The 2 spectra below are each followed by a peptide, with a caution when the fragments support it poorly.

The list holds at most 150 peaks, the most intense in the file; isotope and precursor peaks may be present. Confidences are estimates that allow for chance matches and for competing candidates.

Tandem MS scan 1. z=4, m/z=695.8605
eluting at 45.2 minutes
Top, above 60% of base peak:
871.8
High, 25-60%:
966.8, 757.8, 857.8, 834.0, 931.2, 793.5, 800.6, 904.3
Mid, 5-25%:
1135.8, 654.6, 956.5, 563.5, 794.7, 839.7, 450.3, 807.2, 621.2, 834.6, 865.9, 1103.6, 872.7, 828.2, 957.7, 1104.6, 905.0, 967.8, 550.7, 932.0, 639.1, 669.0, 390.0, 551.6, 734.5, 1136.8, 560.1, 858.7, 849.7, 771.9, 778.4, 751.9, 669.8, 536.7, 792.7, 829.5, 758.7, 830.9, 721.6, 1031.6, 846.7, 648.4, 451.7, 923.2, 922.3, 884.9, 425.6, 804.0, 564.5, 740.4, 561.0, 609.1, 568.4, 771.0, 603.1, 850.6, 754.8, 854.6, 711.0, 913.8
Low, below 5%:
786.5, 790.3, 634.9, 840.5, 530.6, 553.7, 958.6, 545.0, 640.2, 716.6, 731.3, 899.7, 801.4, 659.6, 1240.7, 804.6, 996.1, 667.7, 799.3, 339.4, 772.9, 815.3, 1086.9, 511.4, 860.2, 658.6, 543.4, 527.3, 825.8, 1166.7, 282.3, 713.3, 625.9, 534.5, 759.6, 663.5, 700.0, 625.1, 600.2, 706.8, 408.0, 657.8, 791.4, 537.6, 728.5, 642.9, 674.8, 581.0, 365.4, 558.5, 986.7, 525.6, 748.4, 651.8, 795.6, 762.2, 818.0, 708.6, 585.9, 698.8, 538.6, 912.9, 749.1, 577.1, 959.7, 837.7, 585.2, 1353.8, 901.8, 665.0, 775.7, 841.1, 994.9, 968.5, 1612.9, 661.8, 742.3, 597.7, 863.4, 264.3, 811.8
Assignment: APLTKPLKAFTVC[+57.0215]LHFYTELSSTR
How sure: 99%
Molecular formula: C128H202N32O35S
Calculated mass: 2779.4731 Da
Precursor mass error: -21.6 ppm
Precursor neutral mass: 2779.413 Da
What each peak is: 450.3 y4 | 563.5 y5 +L | 793.5 y7 +TE | 956.5 y8 +Y | 1103.6 y9 +F | 1240.7 y10 +H | 1353.8 y11 +L | 1612.9 y13 +VC[+57.0215] | 857.8 y14²⁺ +T | 931.2 y15²⁺ +F | 966.8 y16²⁺ +A | 1135.8 y19²⁺ +PLK | 834.0 y21³⁺ +TK | 871.8 y22³⁺ +L | 511.4 b5 | 721.6 b7 +PL | 849.7 b8 +K | 771.0 b14²⁺ | 839.7 b15²⁺ +H | 560.1 b15³⁺ | 264.3 b3-H2O | 621.2 y15³⁺ or y10²⁺ | 757.8 y19³⁺ or y12²⁺ | 807.2 y13²⁺ or b21³⁺ | 904.3 b16-H2O²⁺ or y23³⁺ | 564.5 y5 M+1 | 794.7 y7 M+1 | 850.6 b8 M+1

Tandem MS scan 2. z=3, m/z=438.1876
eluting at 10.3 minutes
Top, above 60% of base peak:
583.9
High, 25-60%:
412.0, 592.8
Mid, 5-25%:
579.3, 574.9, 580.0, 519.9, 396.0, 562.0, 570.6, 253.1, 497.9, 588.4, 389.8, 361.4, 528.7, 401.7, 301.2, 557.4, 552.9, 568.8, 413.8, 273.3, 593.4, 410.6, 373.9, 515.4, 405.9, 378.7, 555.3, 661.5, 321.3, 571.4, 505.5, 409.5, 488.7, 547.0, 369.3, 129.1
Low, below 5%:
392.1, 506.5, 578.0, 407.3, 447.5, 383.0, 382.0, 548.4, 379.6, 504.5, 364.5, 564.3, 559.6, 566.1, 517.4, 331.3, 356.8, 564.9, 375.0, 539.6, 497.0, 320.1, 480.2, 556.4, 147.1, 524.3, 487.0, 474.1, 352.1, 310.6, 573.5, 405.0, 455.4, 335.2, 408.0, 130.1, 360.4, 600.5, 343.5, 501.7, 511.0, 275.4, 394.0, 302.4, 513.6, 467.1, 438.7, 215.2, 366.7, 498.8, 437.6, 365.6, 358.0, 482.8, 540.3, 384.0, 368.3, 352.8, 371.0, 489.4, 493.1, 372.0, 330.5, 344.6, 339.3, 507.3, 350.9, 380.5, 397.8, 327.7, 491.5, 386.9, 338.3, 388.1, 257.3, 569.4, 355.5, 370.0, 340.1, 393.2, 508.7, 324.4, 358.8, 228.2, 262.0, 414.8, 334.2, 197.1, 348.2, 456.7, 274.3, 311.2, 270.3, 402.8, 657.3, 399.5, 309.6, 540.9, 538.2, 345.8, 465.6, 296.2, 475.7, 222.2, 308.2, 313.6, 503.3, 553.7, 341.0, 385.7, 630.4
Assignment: QQHQQGDESQK
How sure: 60%
Precursor neutral mass: 1311.541 Da
What each peak is: 147.1 y1 +K | 528.7 y9²⁺ | 592.8 y10²⁺ +Q | 412.0 b7²⁺ | 583.9 b10²⁺ +ESQ | 574.9 b10-H2O²⁺ | 396.0 y7²⁺ or y10³⁺ | 519.9 b9²⁺ or y9-H2O²⁺

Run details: This sample is of Homo sapiens origin. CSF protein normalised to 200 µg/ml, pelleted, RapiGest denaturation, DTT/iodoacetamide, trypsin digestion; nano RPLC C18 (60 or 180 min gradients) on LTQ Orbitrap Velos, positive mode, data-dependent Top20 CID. Experimental condition: material: cerebrospinal fluid; clinical group: pneumococcal meningitis; time: hospital admission, before antibiotics. enzyme=trypsin. Fragmentation used: CID. MS2 resolution: low (0.5 m/z tolerance).